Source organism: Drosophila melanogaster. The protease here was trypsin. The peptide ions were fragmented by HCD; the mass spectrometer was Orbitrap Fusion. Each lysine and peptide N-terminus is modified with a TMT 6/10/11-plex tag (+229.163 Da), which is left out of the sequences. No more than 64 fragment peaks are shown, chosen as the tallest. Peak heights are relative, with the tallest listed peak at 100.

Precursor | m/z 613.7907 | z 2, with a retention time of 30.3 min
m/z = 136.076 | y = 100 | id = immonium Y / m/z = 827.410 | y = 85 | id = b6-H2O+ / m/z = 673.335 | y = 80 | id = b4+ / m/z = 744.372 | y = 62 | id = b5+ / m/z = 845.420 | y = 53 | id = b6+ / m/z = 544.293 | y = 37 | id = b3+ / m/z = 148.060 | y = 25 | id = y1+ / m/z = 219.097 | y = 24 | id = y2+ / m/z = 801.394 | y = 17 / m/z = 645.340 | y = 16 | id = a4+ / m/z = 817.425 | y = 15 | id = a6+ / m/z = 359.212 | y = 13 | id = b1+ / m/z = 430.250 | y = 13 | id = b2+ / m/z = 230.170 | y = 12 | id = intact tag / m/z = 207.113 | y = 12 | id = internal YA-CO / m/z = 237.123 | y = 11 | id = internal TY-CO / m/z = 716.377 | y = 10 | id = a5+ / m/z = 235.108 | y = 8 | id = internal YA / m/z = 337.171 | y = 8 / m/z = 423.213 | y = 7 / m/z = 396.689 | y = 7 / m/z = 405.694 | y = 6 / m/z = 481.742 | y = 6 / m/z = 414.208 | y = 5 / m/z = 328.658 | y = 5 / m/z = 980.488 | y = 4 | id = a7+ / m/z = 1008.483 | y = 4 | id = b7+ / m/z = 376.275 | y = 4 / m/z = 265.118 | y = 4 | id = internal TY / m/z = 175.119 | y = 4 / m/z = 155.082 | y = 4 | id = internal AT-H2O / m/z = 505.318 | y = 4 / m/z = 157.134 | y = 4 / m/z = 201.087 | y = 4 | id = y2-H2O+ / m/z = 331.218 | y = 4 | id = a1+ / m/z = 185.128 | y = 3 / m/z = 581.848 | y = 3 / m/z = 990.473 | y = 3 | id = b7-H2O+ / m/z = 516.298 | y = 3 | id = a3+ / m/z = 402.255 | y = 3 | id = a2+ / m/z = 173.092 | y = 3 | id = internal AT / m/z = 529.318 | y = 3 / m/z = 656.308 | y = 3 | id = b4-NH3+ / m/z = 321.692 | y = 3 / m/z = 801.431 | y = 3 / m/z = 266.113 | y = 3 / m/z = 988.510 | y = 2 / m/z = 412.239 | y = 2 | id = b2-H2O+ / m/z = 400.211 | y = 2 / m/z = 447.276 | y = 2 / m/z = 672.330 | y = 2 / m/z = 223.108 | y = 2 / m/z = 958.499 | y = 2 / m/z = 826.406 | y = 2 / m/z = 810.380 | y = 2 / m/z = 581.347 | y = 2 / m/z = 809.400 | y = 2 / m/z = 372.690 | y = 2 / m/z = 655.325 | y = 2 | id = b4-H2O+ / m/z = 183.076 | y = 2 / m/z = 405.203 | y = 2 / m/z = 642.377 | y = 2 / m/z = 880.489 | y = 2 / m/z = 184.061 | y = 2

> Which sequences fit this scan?
EANEATYAE
Assignment confidence: firm
Competing matches: none